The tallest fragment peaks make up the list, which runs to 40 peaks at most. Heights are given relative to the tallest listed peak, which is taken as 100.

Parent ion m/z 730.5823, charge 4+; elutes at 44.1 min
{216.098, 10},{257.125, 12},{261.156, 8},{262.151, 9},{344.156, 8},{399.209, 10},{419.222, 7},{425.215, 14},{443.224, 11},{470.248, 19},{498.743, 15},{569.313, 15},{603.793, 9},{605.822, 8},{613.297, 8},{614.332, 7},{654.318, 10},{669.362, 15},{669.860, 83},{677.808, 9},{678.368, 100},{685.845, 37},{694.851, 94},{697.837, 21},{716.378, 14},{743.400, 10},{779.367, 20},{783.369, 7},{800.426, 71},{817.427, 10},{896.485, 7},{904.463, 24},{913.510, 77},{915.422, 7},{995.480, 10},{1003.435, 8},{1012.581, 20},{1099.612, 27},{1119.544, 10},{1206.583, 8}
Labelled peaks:
| m/z | ion |
|---|---|
| 262.151 | y2 |
| 399.209 | y3 |
| 470.248 | y4 |
| 569.313 | y5 |
| 603.793 | y11²⁺ |
| 613.297 | b6 |
| 654.318 | y12²⁺ |
| 697.837 | y13²⁺ |
| 716.378 | y6 |
| 779.367 | y14²⁺ |
| 783.369 | b8-H2O |
| 817.427 | y7 |
| 904.463 | y8 |
| 915.422 | y17²⁺ |
| 1003.435 | b10 |
| 1119.544 | y10 |
| 1206.583 | y11 |
Best hit: LSHTSSTSSDSGSQYSTSSQSTFVAHSR 99%
Chemical formula: C118H183N37O50 | Theoretical neutral mass: 2918.2915 Da | Error: +3.0 ppm | Share of listed intensity explained: 24% | Bonds covered: 15 of 27 | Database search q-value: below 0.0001 | From protein: FERM domain-containing protein 4A (FRMD4A, Q9P2Q2) | Measured neutral mass: 2918.300 Da | Stretches of unproven order: L1-S6, T7-D10, G12-Q14, S19-Q20, S27-R28

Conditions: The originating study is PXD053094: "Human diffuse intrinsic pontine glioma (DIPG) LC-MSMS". The analysed material came from Homo sapiens. Conditions of this sample: material: anti-Flag immunoprecipitate from whole-cell lysate; extract: Flag affinity pull-down, SDS-PAGE gel bands. The protease here was trypsin. Instrument and fragmentation method: Q Exactive HF, HCD.